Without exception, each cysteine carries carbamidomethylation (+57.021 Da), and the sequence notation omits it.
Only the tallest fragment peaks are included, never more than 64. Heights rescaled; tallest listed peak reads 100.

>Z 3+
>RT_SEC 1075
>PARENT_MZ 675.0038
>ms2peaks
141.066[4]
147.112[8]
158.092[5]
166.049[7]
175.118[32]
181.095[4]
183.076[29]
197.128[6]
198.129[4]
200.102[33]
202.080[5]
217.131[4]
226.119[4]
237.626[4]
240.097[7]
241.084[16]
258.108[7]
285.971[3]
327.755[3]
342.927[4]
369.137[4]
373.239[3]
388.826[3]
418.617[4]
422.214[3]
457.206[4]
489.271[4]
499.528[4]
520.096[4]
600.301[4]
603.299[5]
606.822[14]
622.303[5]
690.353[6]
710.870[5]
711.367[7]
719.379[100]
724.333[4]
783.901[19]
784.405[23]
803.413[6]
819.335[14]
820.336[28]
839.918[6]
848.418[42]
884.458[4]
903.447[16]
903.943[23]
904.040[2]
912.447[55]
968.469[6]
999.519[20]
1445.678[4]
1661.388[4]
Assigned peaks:
175.12: y1
489.27: y4
803.41: y7
999.52: y9
606.82: y11^2+
719.38: y13^2+
783.90: y14^2+
848.42: y15^2+
912.45: y16^2+
200.10: b2
457.21: b4
158.09: y1-17
600.30: y5-18
884.46: y8-18
710.87: y13-17^2+
839.92: y15-17^2+
903.45: y16-18^2+
903.94: y16-17^2+
183.08: b2-17
197.13: internal-PV
226.12: internal-PQ
240.10: internal-QE-18
258.11: internal-QE
711.37: y13-17^2+ 13C
784.41: y14^2+ 13C
Candidates, best first:
#1 AQQEEPQGRPVANENLSR | 0.99
PTMs: none
Error: +0.8 ppm
Bond coverage: 9 of 17
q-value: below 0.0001
Protein match: Transmembrane protein (PHATR_46953, B5Y4B4)
Order taken from the database: A1-Q2, P6-Q7, G8-R9, P10-V11, A12-E14, N15-S17

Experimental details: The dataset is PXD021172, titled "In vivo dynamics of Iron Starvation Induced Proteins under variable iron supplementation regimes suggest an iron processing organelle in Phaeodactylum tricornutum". Origin (species): Phaeodactylum tricornutum. The sample: material: cells. Cleavage enzyme: trypsin. Spectrometer: Q Exactive Plus.